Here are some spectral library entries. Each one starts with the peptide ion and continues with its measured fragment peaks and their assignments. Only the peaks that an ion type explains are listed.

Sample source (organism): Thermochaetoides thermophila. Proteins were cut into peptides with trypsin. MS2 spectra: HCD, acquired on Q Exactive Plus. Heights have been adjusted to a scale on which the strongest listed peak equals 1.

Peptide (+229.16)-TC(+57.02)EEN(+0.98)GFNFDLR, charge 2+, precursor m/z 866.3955
> 120.080 = 0.07 = immonium F
> 158.092 = 0.03 = y_1-NH3
> 175.118 = 0.20 = y_1
> 230.170 = 0.19 = tag ion
> 271.175 = 0.06 = y_2-NH3
> 288.202 = 1.00 = y_2
> 303.222 = 0.04 = a_1
> 331.217 = 0.07 = b_1
> 491.248 = 0.04 = b_2
> 592.296 = 0.05 = a_3
> 620.289 = 0.11 = b_3
> 721.336 = 0.07 = a_4
> 749.333 = 0.15 = b_4
> 857.392 = 0.04 = precursor-H2O++
> 857.889 = 0.09 = precursor-NH3++
> 864.359 = 0.54 = b_5
> 868.429 = 0.64 = y_7
> 921.379 = 0.10 = b_6
> 965.450 = 0.04 = y_8-H2O
> 983.457 = 0.12 = y_8
> 1040.455 = 0.03 = a_7
> 1068.445 = 0.06 = b_7
> 1112.495 = 0.04 = y_9
> 1182.488 = 0.09 = b_8
> 1401.574 = 0.04 = y_11
> 1402.573 = 0.04 = y_11 13C
> 1444.585 = 0.29 = b_10
P(correct): 0.99

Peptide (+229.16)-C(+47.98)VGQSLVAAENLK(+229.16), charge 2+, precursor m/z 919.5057
> 230.170 = 0.43 = tag ion
> 376.274 = 0.41 = y_1
> 381.163 = 0.99 = b_1
> 480.231 = 0.58 = b_2
> 489.357 = 0.14 = y_2
> 537.253 = 0.43 = b_3
> 603.402 = 0.25 = y_3
> 665.311 = 0.50 = b_4
> 732.444 = 0.20 = y_4
> 734.332 = 0.22 = b_5-H2O
> 752.344 = 0.12 = b_5
> 803.481 = 0.43 = y_5
> 847.420 = 0.09 = b_6-H2O
> 874.518 = 1.00 = y_6
> 973.585 = 0.55 = y_7
> 1086.671 = 0.27 = y_8
> 1173.701 = 0.46 = y_9
> 1301.759 = 0.07 = y_10
> 1358.780 = 0.31 = y_11
> 1457.850 = 0.10 = y_12
P(correct): 0.90

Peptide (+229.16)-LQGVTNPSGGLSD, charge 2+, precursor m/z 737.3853
> 221.076 = 0.18 = y_2
> 230.170 = 0.27 = tag ion
> 299.134 = 0.16 = NPS internal
> 343.254 = 0.07 = b_1
> 412.218 = 0.07 = VTNP internal
> 471.312 = 0.10 = b_2
> 528.332 = 0.11 = b_3
> 599.406 = 0.08 = a_4
> 627.402 = 0.25 = b_4
> 632.288 = 0.12 = y_7
> 710.441 = 0.07 = b_5-H2O
> 728.451 = 0.27 = b_5
> 814.497 = 0.10 = a_6
> 824.481 = 0.10 = b_6-H2O
> 842.492 = 1.00 = b_6
> 1026.578 = 0.14 = b_8
> 1083.597 = 0.07 = b_9
> 1140.620 = 0.36 = b_10
P(correct): 0.90

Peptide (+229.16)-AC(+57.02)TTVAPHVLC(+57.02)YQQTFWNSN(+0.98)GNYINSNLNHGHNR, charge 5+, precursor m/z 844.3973
> 120.080 = 0.57 = immonium F
> 136.075 = 0.52 = immonium Y
> 159.091 = 0.99 = immonium W
> 483.240 = 0.44 = y_4
> 534.278 = 0.71 = b_8++
> 583.812 = 0.77 = b_9++
> 620.298 = 0.33 = y_5
> 640.353 = 0.60 = b_10++
> 663.331 = 0.26 = b_4
> 720.369 = 1.00 = b_11++
> 734.343 = 0.35 = y_6
> 762.400 = 0.46 = b_5
> 801.900 = 0.46 = b_12++
> 805.378 = 0.42 = y_14++
> 833.437 = 0.94 = b_6
> 862.893 = 0.29 = y_15++
> 863.396 = 0.35 = y_15++ 13C
> 865.931 = 0.68 = b_13++
> 906.409 = 0.39 = y_16++
> 929.960 = 0.36 = b_14++
> 954.920 = 0.37 = y_17-NH3++
> 963.431 = 0.51 = y_17++
> 971.477 = 0.85 = b_15-H2O++
> 1047.959 = 0.21 = y_18-NH3++
> 1048.492 = 0.40 = y_9
> 1056.470 = 0.21 = y_18++
> 1067.555 = 0.24 = b_8
> 1162.545 = 0.72 = y_10
> 1275.624 = 0.25 = y_11
P(correct): 0.95

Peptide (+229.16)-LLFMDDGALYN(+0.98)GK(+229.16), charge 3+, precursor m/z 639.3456
> 104.053 = 0.08 = immonium M
> 120.080 = 0.14 = immonium F
> 136.075 = 0.48 = immonium Y
> 230.169 = 0.18 = tag ion
> 231.060 = 0.07 = DD internal
> 288.081 = 0.09 = DDG internal
> 343.253 = 0.12 = b_1
> 376.275 = 0.23 = y_1
> 433.296 = 0.81 = y_2
> 456.337 = 0.21 = b_2
> 548.323 = 1.00 = y_3
> 603.405 = 0.53 = b_3
> 711.386 = 0.86 = y_4
> 734.446 = 0.28 = b_4
> 824.471 = 0.16 = y_5
> 849.471 = 0.18 = b_5
> 964.497 = 0.18 = b_6
> 1021.520 = 0.59 = b_7
> 1064.562 = 0.26 = a_8
> 1074.547 = 0.07 = b_8-H2O
> 1092.556 = 0.88 = b_8
> 1205.643 = 0.16 = b_9
P(correct): 0.99

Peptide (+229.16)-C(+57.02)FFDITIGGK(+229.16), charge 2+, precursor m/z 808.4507
> 120.080 = 0.13 = immonium F
> 230.170 = 0.84 = tag ion
> 362.205 = 0.13 = a_1
> 376.275 = 0.33 = y_1
> 390.200 = 0.33 = b_1
> 433.296 = 0.20 = y_2
> 490.318 = 0.49 = y_3
> 537.269 = 0.21 = b_2
> 603.402 = 0.22 = y_4
> 684.336 = 0.17 = b_3
> 704.450 = 0.45 = y_5
> 799.364 = 1.00 = b_4
> 817.533 = 0.45 = y_6
> 912.446 = 0.27 = b_5
> 932.560 = 0.21 = y_7
> 1013.494 = 0.26 = b_6
> 1079.628 = 0.15 = y_8
> 1226.696 = 0.18 = y_9
P(correct): 0.99